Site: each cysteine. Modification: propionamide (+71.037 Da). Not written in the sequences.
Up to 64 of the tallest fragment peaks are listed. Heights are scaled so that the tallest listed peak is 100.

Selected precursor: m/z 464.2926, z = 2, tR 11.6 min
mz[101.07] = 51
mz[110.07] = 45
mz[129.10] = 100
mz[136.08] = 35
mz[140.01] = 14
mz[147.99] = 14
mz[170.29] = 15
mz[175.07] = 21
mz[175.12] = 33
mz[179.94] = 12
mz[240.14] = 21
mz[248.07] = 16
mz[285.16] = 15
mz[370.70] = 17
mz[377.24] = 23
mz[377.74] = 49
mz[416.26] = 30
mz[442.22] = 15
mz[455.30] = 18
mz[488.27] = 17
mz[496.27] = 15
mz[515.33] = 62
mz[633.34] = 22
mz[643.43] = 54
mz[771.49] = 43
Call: GVQKVLQR, 0.98
Mods: none; Elemental formula: C40H74N14O11; Theoretical neutral mass: 926.5661 Da; Error: +4.8 ppm; Cleavages seen: 5 of 7
Marked peaks:
101.07  Imm-Q
129.10  a2
175.12  y1
285.16  b3
377.24  b7++
377.74  y6-NH3++
416.26  y3
455.30  int. VQKV
515.33  y4
643.43  y5
771.49  y6

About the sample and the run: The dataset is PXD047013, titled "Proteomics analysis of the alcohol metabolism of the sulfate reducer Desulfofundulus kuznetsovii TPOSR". The sample material stems from Desulfofundulus sp. TPOSR. Conditions of this sample: strain: TPOSR (DSM 110707); genome: GCF_011393055.1; material: cells; treatment: lactate (20 mM) as electron donor; time: mid-exponential phase. Proteins were cut into peptides with trypsin. Spectra were acquired by HCD fragmentation; the instrument was Orbitrap Exploris 480.